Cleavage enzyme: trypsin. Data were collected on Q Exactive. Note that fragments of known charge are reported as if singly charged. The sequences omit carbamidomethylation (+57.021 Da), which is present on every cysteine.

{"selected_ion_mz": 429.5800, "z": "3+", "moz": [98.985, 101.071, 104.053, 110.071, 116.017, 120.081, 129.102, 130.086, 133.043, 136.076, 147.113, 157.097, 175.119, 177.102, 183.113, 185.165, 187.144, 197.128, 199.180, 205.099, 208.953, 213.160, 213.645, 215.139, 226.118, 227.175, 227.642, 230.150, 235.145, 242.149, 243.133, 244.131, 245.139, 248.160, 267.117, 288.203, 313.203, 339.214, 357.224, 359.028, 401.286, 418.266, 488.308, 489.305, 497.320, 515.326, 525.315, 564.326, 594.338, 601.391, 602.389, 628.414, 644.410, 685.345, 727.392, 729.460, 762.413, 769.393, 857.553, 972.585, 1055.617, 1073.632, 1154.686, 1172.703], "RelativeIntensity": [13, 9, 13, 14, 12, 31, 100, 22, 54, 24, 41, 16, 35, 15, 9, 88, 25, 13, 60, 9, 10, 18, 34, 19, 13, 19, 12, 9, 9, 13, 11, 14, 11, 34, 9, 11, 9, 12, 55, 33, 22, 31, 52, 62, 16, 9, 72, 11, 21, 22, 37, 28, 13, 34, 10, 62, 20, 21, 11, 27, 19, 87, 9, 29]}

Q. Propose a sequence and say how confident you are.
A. {"RLSPACLAGITK": "99%"}

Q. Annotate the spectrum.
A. 129.10 -> y1-H2O, 130.09 -> y1-NH3, 133.04 -> immonium C(cam), 147.11 -> y1, 227.64 -> b4^2, 230.15 -> y2-H2O, 242.15 -> internal-LAG, 248.16 -> y2, 339.21 -> b3-H2O, 357.22 -> b3, 418.27 -> y4, 489.31 -> y5, 497.32 -> a5, 525.32 -> b5, 602.39 -> y6, 685.35 -> b6, 762.41 -> y7

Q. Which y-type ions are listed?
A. y1, y2, y4, y5, y6 and y7.